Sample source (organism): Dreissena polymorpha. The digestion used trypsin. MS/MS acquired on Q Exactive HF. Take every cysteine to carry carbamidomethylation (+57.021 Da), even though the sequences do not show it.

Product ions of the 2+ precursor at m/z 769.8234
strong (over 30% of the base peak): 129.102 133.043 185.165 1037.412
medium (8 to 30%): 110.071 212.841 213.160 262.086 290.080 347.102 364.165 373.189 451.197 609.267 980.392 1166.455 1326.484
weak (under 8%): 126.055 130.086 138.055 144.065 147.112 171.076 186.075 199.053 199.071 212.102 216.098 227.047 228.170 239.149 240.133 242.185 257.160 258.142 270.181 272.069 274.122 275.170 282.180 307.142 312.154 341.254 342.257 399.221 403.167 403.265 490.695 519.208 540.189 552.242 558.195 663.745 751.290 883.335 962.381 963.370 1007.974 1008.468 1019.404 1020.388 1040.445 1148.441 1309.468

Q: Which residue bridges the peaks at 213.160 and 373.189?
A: The distance between the peaks is 160.029, which fits the residue mass of cysteine (C) with carbamidomethylation, 160.031.

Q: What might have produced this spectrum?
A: {"VICEGPNCGTSGCK": 0.99}

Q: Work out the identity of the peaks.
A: 147.112 [y1]; 307.142 [y2]; 364.165 [y3]; 451.197 [y4]; 552.242 [y5]; 609.267 [y6]; 883.335 [y8]; 980.392 [y9]; 490.695 [y9^2]; 1037.412 [y10]; 519.208 [y10^2]; 1166.455 [y11]; 1326.484 [y12]; 663.745 [y12^2]; 213.160 [b2]; 373.189 [b3]; 129.102 [y1-18]; 130.086 [y1-17]; 751.290 [y7-18]; 962.381 [y9-18]; 963.370 [y9-17]; 1019.404 [y10-18]; 1020.388 [y10-17]; 1148.441 [y11-18]; 1309.468 [y12-17]; 185.165 [a2]; 212.102 [int PN]; 262.086 [int CE-28]; 272.069 [int CE-18]; 274.122 [int IC]; 290.080 [int CE]; 347.102 [int CEG]; 403.167 [int ICE]; 133.043 [imm(C(cam))]

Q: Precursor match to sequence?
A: That is an error of -0.1 ppm, since the calculated m/z is 769.8234.